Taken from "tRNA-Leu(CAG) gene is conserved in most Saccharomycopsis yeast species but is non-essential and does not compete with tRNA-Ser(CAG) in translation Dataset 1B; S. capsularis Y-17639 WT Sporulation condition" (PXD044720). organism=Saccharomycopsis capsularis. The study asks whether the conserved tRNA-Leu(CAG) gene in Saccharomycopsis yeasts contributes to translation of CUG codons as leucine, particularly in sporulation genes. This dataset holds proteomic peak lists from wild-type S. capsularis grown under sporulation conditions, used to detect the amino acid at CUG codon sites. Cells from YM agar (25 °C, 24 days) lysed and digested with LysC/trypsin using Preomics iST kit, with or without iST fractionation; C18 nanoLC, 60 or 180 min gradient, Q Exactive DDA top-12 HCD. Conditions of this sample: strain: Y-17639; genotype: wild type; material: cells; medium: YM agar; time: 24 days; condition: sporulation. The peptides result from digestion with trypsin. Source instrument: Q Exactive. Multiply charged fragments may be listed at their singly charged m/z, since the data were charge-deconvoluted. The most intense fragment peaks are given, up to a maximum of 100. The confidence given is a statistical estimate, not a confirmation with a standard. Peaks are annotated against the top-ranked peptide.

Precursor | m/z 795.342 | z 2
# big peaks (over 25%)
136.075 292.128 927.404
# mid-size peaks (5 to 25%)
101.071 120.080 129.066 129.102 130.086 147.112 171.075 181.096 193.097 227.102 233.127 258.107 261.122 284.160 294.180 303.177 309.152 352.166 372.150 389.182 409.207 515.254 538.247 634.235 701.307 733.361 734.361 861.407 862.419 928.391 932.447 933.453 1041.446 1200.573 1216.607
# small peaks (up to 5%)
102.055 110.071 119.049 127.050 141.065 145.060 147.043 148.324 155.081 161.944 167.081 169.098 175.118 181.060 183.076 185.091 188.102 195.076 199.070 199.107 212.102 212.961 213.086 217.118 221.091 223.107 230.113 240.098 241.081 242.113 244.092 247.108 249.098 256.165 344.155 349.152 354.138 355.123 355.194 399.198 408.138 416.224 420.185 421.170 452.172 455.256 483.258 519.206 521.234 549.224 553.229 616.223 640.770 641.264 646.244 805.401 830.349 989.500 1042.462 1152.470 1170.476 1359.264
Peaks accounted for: 101.071 (a2), 102.055 (immonium E), 120.080 (immonium F), 129.066 (b2), 129.102 (y1-18), 130.086 (y1-17), 136.075 (immonium Y), 147.112 (y1), 193.097 (internal GY-28), 199.107 (internal PE-28), 212.102 (internal NP), 221.091 (internal GY), 227.102 (internal PE), 230.113 (internal QE-28), 240.098 (internal QE-18), 244.092 (internal EN), 258.107 (internal QE), 292.128 (b3), 294.180 (y2), 349.152 (internal GYQ), 354.138 (internal QEN-18), 372.150 (internal QEN), 408.138 (internal YED), 409.207 (y3), 420.185 (b4), 421.170 (internal YQE), 519.206 (internal PEYE), 521.234 (y8^2), 538.247 (y4), 549.224 (b5), 634.235 (internal PEYED), 640.770 (y10-18^2), 641.264 (y10-17^2), 646.244 (b6-17), 701.307 (y5), 830.349 (y6), 927.404 (y7), 1041.446 (y8), 1152.470 (y9-18), 1170.476 (y9)
Best hit: AGYQENPEYEDFK (prob. 99%)
Modified residues: none; Molecular formula: C71H96N16O26; Cleavages seen: 11 of 12; From protein: Protein transport protein SEC23 (DASC09_014200, A0AAV5QHX8); Observed mass: 1588.669 Da; Residues the ladder does not order: A1-G2